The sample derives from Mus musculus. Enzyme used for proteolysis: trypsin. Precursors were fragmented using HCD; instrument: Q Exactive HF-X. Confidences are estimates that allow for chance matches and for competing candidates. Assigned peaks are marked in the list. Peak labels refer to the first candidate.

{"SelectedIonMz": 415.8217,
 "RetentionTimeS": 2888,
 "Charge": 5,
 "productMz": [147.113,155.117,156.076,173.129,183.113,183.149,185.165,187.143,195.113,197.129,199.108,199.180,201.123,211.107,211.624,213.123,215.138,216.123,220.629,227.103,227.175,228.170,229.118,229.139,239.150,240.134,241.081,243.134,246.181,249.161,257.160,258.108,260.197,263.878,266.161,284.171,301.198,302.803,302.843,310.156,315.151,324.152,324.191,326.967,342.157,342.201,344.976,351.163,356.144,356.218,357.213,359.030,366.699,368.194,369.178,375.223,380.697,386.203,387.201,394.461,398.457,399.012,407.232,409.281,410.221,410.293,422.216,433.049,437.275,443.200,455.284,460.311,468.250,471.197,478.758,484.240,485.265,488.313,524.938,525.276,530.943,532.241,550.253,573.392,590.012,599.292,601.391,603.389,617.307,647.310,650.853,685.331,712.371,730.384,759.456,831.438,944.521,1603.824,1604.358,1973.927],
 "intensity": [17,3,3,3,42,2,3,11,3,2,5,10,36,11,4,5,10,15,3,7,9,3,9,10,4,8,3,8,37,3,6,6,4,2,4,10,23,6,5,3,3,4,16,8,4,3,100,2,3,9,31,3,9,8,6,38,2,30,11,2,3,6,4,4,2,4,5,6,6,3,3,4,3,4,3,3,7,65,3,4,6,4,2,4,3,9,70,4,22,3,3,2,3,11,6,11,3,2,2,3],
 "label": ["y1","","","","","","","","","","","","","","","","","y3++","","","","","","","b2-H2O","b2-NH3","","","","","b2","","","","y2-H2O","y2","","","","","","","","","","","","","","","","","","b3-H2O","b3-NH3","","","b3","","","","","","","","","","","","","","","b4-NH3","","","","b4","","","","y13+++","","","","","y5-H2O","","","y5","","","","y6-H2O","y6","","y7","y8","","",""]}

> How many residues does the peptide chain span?
Peptide length = 17 residues.

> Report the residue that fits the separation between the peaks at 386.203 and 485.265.
Observed 99.062, residue mass 99.068, matched to valine (V).

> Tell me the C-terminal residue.
K = lysine.

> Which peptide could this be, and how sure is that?
KQEVPEEKYLTLEGFHK (confident, 99%)

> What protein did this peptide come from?
HECT domain E3 ubiquitin protein ligase 4 (Hectd4, E9Q2E4), residues 3822 to 3838.

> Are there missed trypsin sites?
Number missed: 2, directly after K1 and K8.

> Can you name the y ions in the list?
y1, y2, y3, y5, y6, y7, y8 and y13.

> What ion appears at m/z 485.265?
Ion b4 is the peak at m/z 485.265: the first 4 residues (KQEV), charge 1+.